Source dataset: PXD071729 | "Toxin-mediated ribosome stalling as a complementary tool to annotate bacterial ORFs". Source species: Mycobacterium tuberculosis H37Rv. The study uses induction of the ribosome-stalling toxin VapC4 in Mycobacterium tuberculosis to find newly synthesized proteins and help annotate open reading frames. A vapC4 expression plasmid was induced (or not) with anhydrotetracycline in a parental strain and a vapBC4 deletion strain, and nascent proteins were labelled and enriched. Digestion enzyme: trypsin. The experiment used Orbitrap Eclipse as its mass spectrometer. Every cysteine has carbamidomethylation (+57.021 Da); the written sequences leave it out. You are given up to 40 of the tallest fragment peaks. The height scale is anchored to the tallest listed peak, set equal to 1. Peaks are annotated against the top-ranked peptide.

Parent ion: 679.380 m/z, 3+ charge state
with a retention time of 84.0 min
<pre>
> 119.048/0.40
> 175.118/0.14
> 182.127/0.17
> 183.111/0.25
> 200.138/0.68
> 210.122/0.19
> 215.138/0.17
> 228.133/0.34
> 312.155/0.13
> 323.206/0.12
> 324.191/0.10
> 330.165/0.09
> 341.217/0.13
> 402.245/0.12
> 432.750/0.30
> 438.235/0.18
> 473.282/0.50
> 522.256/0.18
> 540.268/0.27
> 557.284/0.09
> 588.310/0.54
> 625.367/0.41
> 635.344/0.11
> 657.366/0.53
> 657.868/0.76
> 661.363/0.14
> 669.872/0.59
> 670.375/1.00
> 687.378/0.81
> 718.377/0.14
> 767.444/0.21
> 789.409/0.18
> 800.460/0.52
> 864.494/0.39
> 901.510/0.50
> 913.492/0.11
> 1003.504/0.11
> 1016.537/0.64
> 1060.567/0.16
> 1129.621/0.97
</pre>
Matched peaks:
* 175.118 = y1
* 767.444 = y7
* 864.494 = y8
* 432.750 = y8++
* 635.344 = b12++
* 438.235 = b5-H2O
* 913.492 = b9-H2O
* 215.138 = a2
Match: EIGGVPHQIIQPPAEVPVR (prob. 60%); or something else (prob. 40%)
Probable second peptide in the scan: QVLDTLVDAGVAR/2 at m/z 678.88, with b2 228.133, b3 341.217, y4 402.245, y5 473.282, y6 588.310, b6 670.375, y7 687.378, y8 800.460, y9 901.510, y10 1016.537, y11 1129.621